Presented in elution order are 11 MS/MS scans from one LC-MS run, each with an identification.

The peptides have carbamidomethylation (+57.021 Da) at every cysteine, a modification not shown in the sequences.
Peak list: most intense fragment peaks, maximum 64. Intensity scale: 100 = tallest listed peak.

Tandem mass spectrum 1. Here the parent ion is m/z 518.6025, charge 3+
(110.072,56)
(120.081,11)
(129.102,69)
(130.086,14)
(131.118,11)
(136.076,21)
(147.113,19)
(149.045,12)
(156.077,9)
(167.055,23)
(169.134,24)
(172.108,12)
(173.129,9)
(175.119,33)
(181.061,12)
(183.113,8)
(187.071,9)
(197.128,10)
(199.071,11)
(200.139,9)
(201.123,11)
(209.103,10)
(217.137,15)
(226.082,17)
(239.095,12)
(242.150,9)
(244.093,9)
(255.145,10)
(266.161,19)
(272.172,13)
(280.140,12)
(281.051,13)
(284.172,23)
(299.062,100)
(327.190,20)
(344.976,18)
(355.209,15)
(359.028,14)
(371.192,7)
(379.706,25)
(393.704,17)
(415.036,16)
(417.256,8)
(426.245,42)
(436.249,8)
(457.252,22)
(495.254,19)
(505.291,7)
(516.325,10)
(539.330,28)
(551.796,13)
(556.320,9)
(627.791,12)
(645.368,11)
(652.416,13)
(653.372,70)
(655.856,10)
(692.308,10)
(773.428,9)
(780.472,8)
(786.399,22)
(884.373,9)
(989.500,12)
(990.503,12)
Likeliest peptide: ENTDDAKQLLAAHK [0.99]
Monoisotopic mass: 1552.7845 Da | Bond coverage: 8 of 13
Peak annotations: y1 = 147.113 | y2 = 284.172 | y3 = 355.209 | y4 = 426.245 | y5 = 539.330 | y6 = 652.416 | y7 = 780.472 | y12++ = 655.856 | b2 = 244.093 | y1-H2O = 129.102 | y1-NH3 = 130.086 | y2-H2O = 266.161 | b2-H2O = 226.082 | b8-H2O = 884.373 | int. AAH = 280.140 | immonium H = 110.072
Likely interfering peptide: LGVNHQHIPVNAPR/3 at m/z 517.96, with y1 = 175.119 | y2 = 272.172 | y4 = 457.252 | y5 = 556.320 | y6 = 653.372 | b7 = 786.399

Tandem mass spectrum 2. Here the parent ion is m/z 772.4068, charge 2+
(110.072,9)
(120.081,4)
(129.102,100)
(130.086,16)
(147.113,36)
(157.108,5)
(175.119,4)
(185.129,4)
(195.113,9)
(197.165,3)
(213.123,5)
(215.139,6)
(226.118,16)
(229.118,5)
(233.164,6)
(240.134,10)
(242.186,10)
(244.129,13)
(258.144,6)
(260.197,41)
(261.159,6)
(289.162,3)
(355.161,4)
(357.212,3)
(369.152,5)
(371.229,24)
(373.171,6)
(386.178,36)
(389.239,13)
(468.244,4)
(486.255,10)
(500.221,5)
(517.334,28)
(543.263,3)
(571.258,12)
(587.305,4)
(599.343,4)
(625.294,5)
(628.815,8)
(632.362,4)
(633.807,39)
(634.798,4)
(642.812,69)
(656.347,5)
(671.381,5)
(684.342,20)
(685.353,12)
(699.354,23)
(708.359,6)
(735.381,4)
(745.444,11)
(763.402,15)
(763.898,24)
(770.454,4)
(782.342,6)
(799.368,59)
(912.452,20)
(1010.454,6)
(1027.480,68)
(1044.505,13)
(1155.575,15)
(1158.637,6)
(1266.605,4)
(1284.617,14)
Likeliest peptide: RGGDNALDLDKEIK [0.99]
Monoisotopic mass: 1542.8002 Da | Bond coverage: 10 of 13
Peak annotations: y1 = 147.113 | y2 = 260.197 | y3 = 389.239 | y4 = 517.334 | y5 = 632.362 | y6 = 745.444 | y10 = 1158.637 | b4 = 386.178 | b5 = 500.221 | b6 = 571.258 | b7 = 684.342 | b8 = 799.368 | b9 = 912.452 | b10 = 1027.480 | b11 = 1155.575 | b12 = 1284.617 | b12++ = 642.812 | b13++ = 699.354 | y1-H2O = 129.102 | y1-NH3 = 130.086 | y2-H2O = 242.186 | y3-H2O = 371.229 | y13-H2O++ = 685.353 | b4-NH3 = 369.152 | b8-NH3 = 782.342 | b10-NH3 = 1010.454 | b12-H2O = 1266.605 | b12-H2O++ = 633.807 | a6 = 543.263 | a7 = 656.347 | prec-H2O++ = 763.402 | prec-NH3++ = 763.898 | int. AL = 185.129 | int. LD = 229.118 | int. KE-H2O = 240.134 | int. DK = 244.129 | int. KE = 258.144 | int. DKE-H2O = 355.161 | int. LDK = 357.212 | int. DKE = 373.171 | int. LDKE = 486.255

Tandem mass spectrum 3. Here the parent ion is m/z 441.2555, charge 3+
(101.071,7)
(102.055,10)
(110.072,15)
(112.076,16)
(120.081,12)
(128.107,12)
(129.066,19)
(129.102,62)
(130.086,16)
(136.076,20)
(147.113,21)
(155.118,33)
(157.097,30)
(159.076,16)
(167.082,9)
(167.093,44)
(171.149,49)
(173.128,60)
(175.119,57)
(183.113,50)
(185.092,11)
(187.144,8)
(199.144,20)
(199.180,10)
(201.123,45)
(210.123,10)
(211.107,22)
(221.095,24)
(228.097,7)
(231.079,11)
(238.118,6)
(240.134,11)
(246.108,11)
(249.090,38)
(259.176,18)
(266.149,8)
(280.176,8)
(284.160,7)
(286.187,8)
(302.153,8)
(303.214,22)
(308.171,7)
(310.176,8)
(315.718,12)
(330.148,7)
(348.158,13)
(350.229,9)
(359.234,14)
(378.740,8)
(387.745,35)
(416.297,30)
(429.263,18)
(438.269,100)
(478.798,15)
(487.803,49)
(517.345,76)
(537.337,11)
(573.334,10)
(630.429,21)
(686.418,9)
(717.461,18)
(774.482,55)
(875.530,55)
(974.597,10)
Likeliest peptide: M(+15.99)TVVTGSLTIKR [0.99]
Monoisotopic mass: 1320.7435 Da | Bond coverage: 10 of 11
Peak annotations: y1 = 175.119 | y2 = 303.214 | y3 = 416.297 | y4 = 517.345 | y4++ = 259.176 | y5 = 630.429 | y5++ = 315.718 | y6 = 717.461 | y6++ = 359.234 | y7 = 774.482 | y7++ = 387.745 | y8 = 875.530 | y8++ = 438.269 | y9 = 974.597 | y9++ = 487.803 | y10++ = 537.337 | b2 = 249.090 | b3 = 348.158 | y2-NH3 = 286.187 | y6-H2O++ = 350.229 | y7-H2O++ = 378.740 | y8-H2O++ = 429.263 | y9-H2O++ = 478.798 | b2-CH4SO = 185.092 | b2-H2O = 231.079 | b3-CH4SO = 284.160 | b3-H2O = 330.148 | a2 = 221.095 | int. TG = 159.076 | int. VV-CO = 171.149 | int. TV-CO = 173.128 | int. TV-H2O = 183.113 | int. VV = 199.144 | int. TV = 201.123 | int. TGS-H2O = 228.097 | int. TGS = 246.108

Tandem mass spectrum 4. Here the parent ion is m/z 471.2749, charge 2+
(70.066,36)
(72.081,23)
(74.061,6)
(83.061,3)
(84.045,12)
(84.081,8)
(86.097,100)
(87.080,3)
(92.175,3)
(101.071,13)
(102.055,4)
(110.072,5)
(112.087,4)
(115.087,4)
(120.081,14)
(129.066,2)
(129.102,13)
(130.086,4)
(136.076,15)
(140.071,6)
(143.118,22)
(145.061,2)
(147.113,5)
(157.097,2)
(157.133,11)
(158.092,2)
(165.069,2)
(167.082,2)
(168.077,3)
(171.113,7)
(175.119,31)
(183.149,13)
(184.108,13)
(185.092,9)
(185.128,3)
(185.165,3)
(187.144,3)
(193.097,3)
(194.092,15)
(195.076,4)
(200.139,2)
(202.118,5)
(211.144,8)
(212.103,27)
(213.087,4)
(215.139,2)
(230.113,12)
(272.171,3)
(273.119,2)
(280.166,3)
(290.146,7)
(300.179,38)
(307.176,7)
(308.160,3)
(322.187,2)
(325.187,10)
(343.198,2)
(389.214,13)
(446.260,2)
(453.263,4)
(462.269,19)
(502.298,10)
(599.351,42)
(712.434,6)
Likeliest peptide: QTLPLVDR [0.99]
Monoisotopic mass: 940.5342 Da | Bond coverage: 6 of 7
Peak annotations: y1 = 175.119 | y2 = 290.146 | y3 = 389.214 | y4 = 502.298 | y5 = 599.351 | y5++ = 300.179 | y6 = 712.434 | b2 = 230.113 | b3 = 343.198 | y1-NH3 = 158.092 | y2-NH3 = 273.119 | b2-H2O = 212.103 | b2-NH3 = 213.087 | b3-H2O = 325.187 | a1 = 101.071 | a2 = 202.118 | prec-H2O++ = 462.269 | int. LP-CO = 183.149 | int. TL-CO = 187.144 | int. LP = 211.144 | int. TL = 215.139 | immonium P = 70.066 | immonium V = 72.081 | immonium T = 74.061 | immonium Q-NH3 = 84.045 | immonium L/I = 86.097 | immonium R-NH3 = 112.087

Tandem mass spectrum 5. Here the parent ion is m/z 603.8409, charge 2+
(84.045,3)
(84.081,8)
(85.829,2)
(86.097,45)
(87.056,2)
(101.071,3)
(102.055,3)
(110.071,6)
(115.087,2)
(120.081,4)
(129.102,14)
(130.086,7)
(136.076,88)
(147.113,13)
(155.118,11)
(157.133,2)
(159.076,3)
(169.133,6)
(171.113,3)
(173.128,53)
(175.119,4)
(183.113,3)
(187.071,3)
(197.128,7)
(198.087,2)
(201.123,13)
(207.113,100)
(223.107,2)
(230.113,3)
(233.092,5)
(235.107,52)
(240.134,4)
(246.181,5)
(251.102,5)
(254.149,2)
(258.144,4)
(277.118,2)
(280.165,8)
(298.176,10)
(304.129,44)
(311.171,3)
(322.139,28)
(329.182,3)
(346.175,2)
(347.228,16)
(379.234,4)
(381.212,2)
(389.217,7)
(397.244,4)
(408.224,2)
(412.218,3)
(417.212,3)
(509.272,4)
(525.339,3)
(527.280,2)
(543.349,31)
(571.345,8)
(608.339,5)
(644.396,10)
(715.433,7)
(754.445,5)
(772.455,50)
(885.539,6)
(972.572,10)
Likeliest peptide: AYSIGATPVTVK [0.99]
Monoisotopic mass: 1205.6656 Da | Bond coverage: 9 of 11
Peak annotations: y1 = 147.113 | y2 = 246.181 | y3 = 347.228 | y5 = 543.349 | y6 = 644.396 | y7 = 715.433 | y8 = 772.455 | y9 = 885.539 | y10 = 972.572 | b2 = 235.107 | b3 = 322.139 | y1-H2O = 129.102 | y1-NH3 = 130.086 | y5-H2O = 525.339 | y8-H2O = 754.445 | b3-H2O = 304.129 | b4-H2O = 417.212 | a2 = 207.113 | int. PV-CO = 169.133 | int. IG = 171.113 | int. SI-CO = 173.128 | int. SI-H2O = 183.113 | int. PV = 197.128 | int. SI = 201.123 | int. YS-CO = 223.107 | int. GAT = 230.113 | int. YS-H2O = 233.092 | int. SIG-H2O = 240.134 | int. YS = 251.102 | int. SIG = 258.144 | int. TPV-H2O = 280.165 | int. TPV = 298.176 | int. SIGA = 329.182 | int. PVTV = 397.244 | immonium K-NH3 = 84.081 | immonium L/I = 86.097 | immonium Y = 136.076

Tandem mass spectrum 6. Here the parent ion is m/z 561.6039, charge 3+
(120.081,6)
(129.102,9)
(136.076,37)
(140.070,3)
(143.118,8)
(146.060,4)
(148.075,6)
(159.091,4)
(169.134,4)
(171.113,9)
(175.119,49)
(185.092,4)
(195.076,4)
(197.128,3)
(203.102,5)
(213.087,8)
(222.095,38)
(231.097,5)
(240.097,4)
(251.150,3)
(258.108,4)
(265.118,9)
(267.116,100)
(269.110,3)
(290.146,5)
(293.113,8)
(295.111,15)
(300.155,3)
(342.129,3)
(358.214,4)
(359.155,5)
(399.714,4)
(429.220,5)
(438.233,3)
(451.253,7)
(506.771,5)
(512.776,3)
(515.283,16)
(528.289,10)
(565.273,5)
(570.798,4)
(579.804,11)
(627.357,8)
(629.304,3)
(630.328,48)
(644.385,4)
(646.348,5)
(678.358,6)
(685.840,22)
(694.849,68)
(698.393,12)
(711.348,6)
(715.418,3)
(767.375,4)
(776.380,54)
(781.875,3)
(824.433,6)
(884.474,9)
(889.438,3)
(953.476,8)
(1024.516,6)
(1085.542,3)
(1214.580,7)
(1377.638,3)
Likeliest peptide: MYETEQWAVVRDR [0.99]
Monoisotopic mass: 1681.7882 Da | Bond coverage: 10 of 12
Peak annotations: y1 = 175.119 | y2 = 290.146 | y5 = 644.385 | y6 = 715.418 | y6++ = 358.214 | y7++ = 451.253 | y8++ = 515.283 | y9++ = 579.804 | y10++ = 630.328 | y11++ = 694.849 | y12++ = 776.380 | b2 = 295.111 | y3-NH3 = 429.220 | y4-NH3 = 528.289 | y5-NH3 = 627.357 | y6-NH3 = 698.393 | y7-NH3 = 884.474 | y8-NH3++ = 506.771 | y9-H2O++ = 570.798 | y11-H2O++ = 685.840 | y12-H2O++ = 767.375 | a2 = 267.116 | int. AV-CO = 143.118 | int. AV = 171.113 | int. ET-CO = 203.102 | int. ET-H2O = 213.087 | int. ET = 231.097 | int. EQ-H2O = 240.097 | int. EQ = 258.108 | int. YE-CO = 265.118 | int. YE = 293.113 | int. TEQ = 359.155 | immonium Y = 136.076 | immonium W = 159.091

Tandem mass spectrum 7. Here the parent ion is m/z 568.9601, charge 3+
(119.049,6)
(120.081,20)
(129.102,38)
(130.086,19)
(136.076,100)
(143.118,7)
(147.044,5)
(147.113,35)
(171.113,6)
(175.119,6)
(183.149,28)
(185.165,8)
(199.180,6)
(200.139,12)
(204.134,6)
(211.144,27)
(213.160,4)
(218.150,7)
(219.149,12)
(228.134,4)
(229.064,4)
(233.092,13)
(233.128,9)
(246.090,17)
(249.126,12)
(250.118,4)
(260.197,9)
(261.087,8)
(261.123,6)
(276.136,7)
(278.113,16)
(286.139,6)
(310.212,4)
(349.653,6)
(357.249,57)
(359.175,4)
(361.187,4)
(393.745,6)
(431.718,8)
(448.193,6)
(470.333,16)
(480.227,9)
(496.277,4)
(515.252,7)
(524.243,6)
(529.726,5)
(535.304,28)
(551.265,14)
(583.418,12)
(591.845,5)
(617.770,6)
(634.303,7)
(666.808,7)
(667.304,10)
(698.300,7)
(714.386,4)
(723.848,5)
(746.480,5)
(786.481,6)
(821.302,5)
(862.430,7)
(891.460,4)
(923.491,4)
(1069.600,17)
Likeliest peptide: YNMNLPADGREILAK [0.90]
Monoisotopic mass: 1703.8665 Da | Bond coverage: 6 of 14
Peak annotations: y1 = 147.113 | y2 = 218.150 | y7 = 786.481 | y7++ = 393.745 | y10 = 1069.600 | y10++ = 535.304 | y11++ = 591.845 | y13++ = 714.386 | b2 = 278.113 | y1-H2O = 129.102 | y1-NH3 = 130.086 | y2-H2O = 200.139 | b2-NH3 = 261.087 | a2 = 250.118 | int. MNL = 359.175 | immonium Y = 136.076

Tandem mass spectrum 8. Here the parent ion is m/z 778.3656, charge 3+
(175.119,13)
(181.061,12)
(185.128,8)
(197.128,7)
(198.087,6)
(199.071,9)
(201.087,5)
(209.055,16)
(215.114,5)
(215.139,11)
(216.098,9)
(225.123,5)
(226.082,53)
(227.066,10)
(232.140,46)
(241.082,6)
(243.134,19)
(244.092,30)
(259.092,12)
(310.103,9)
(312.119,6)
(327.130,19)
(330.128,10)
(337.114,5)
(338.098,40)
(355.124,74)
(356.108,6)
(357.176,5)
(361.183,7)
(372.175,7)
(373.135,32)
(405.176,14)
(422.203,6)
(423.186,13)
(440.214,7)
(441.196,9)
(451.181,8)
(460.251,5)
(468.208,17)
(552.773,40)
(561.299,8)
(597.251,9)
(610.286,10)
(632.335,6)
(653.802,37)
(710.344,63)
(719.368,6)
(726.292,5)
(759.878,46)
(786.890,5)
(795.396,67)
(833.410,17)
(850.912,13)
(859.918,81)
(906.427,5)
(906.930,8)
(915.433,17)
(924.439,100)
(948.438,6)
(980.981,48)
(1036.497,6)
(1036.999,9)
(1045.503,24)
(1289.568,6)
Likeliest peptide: ENELEEAVLSDRDNSATVEGR [0.99]
Monoisotopic mass: 2332.0779 Da | Bond coverage: 19 of 20
Peak annotations: y1 = 175.119 | y2 = 232.140 | y3 = 361.183 | y4 = 460.251 | y5 = 561.299 | y6 = 632.335 | y7 = 719.368 | y8 = 833.410 | y9 = 948.438 | y10++ = 552.773 | y11++ = 610.286 | y12++ = 653.802 | y13++ = 710.344 | y14++ = 759.878 | y15++ = 795.396 | y16++ = 859.918 | y17++ = 924.439 | y18++ = 980.981 | y19++ = 1045.503 | b2 = 244.092 | b3 = 373.135 | y2-NH3 = 215.114 | y12-NH3 = 1289.568 | y15-NH3++ = 786.890 | y16-H2O++ = 850.912 | y17-H2O++ = 915.433 | y19-H2O++ = 1036.497 | y19-NH3++ = 1036.999 | b2-H2O = 226.082 | b2-NH3 = 227.066 | b3-H2O = 355.124 | b3-NH3 = 356.108 | b4-H2O = 468.208 | b5-H2O = 597.251 | b6-H2O = 726.292 | a2 = 216.098 | int. EA = 201.087 | int. EL-CO = 215.139 | int. EL-H2O = 225.123 | int. EE-H2O = 241.082 | int. EL = 243.134 | int. EE = 259.092 | int. EEA-H2O = 312.119 | int. EEA = 330.128 | int. NEL = 357.176 | int. ELE = 372.175

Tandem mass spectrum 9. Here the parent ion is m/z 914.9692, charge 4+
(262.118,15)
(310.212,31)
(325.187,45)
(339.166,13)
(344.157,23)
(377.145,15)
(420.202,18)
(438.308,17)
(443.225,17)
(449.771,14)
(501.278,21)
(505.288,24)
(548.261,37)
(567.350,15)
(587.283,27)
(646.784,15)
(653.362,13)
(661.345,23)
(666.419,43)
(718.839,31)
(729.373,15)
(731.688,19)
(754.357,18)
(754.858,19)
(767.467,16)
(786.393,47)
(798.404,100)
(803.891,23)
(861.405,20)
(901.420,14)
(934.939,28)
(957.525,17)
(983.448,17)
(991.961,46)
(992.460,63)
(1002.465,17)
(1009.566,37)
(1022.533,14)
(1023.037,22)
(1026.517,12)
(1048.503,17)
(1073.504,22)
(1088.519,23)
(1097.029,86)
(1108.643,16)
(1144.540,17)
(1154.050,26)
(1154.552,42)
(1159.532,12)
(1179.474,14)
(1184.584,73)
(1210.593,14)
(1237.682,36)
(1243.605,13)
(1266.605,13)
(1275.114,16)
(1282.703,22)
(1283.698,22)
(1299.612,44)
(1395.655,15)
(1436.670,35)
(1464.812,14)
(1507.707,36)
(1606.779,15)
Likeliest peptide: LDKPLVTNQVEINPLNFDVAHDGTLDHLQMNR [0.99]
Monoisotopic mass: 3655.8417 Da | Bond coverage: 22 of 31
Peak annotations: y3 = 420.202 | y4 = 548.261 | y5 = 661.345 | y6 = 798.404 | y8 = 1026.517 | y10 = 1184.584 | y11 = 1299.612 | y12 = 1436.670 | y12++ = 718.839 | y13 = 1507.707 | y13++ = 754.357 | y14 = 1606.779 | y14++ = 803.891 | y15++ = 861.405 | y16++ = 934.939 | y17++ = 991.961 | y18++ = 1048.503 | y19++ = 1097.029 | y19+++ = 731.688 | y20++ = 1154.050 | y21++ = 1210.593 | y22++ = 1275.114 | b5 = 567.350 | b6 = 666.419 | b7 = 767.467 | b9 = 1009.566 | b9++ = 505.288 | b10 = 1108.643 | b11 = 1237.682 | b13 = 1464.812 | y17-NH3++ = 983.448 | y19-NH3++ = 1088.519 | y22-NH3++ = 1266.605 | int. NF = 262.118 | int. PLV = 310.212 | int. INP = 325.187 | int. TNQ = 344.157 | int. NFD = 377.145 | int. KPLV = 438.308 | int. VTNQ = 443.225 | int. PLNFD = 587.283 | int. PLVTNQ = 653.362 | y13++ 13C = 754.858 | y17++ 13C = 992.460 | y20++ 13C = 1154.552

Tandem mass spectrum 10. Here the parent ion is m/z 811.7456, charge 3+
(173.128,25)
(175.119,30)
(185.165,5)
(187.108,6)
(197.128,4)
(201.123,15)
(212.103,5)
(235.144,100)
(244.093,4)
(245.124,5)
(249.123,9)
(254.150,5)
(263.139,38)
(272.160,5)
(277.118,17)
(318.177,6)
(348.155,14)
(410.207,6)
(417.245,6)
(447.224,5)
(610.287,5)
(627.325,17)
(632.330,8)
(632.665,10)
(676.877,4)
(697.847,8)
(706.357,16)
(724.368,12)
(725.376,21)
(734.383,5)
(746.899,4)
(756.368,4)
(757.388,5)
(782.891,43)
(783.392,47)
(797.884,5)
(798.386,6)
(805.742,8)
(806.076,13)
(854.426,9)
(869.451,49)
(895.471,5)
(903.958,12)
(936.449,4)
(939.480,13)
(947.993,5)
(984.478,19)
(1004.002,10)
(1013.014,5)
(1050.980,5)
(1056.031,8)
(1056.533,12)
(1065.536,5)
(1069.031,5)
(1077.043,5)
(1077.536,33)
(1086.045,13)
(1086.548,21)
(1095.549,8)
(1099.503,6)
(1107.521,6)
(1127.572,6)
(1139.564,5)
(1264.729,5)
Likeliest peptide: YVFEAVLAERRDDLEFFASR [0.99]
Monoisotopic mass: 2432.2125 Da | Bond coverage: 13 of 19
Peak annotations: y1 = 175.119 | y5 = 627.325 | y6 = 756.368 | y7 = 869.451 | y8 = 984.478 | y9 = 1099.503 | y11++ = 706.357 | y16++ = 947.993 | y18++ = 1086.045 | y18+++ = 724.368 | y19+++ = 757.388 | b2 = 263.139 | b3 = 410.207 | b5 = 610.287 | b12++ = 725.376 | b13++ = 782.891 | b15++ = 903.958 | b18++ = 1086.548 | y11-NH3++ = 697.847 | y13-NH3++ = 797.884 | y14-NH3++ = 854.426 | y16-NH3++ = 939.480 | y17-NH3++ = 1004.002 | y18-H2O++ = 1077.043 | b18-H2O++ = 1077.536 | a2 = 235.144 | prec-H2O+++ = 805.742 | prec-NH3+++ = 806.076 | int. FE-CO = 249.123 | int. FE = 277.118 | int. FEA = 348.155 | int. VFEA = 447.224 | b13++ 13C = 783.392 | y13-NH3++ 13C = 798.386

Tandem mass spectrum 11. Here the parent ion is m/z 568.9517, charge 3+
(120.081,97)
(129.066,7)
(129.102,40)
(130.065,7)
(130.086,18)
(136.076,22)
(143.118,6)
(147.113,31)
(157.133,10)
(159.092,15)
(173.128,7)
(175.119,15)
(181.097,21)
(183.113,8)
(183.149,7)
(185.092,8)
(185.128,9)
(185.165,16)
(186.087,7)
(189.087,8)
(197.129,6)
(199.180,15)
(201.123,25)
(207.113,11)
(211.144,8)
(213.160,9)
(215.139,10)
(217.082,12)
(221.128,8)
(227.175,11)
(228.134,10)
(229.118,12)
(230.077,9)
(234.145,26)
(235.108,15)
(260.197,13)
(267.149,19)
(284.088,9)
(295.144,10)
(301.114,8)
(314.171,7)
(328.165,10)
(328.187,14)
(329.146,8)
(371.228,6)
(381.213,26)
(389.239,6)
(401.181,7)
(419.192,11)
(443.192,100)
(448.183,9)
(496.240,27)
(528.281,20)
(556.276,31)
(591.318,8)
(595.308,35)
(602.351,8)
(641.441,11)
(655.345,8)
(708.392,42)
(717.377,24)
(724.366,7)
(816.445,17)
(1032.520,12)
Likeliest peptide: FSTTFGQDILVDFSK [0.90]
Monoisotopic mass: 1703.8407 Da | Bond coverage: 7 of 14
Peak annotations: y1 = 147.113 | y2 = 234.145 | y3 = 381.213 | y4 = 496.240 | y5 = 595.308 | y6 = 708.392 | b2 = 235.108 | y1-H2O = 129.102 | y1-NH3 = 130.086 | b4-H2O = 419.192 | a2 = 207.113 | int. GQD = 301.114 | int. LVD = 328.187 | int. FGQD = 448.183 | immonium F = 120.081

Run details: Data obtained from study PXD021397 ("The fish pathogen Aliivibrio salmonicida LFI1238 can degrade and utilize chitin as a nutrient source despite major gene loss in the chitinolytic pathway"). The sample was prepared from Aliivibrio salmonicida LFI1238. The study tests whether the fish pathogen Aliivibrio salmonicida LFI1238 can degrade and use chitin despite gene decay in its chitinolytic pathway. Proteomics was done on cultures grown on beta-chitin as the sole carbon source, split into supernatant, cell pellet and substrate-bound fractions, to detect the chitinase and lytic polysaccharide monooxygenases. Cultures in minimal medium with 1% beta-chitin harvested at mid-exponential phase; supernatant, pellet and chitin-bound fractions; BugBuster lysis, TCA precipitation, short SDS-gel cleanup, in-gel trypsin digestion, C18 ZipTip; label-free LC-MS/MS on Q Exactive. Proteolytic enzyme: trypsin. MS2 spectra: HCD, acquired on Q Exactive.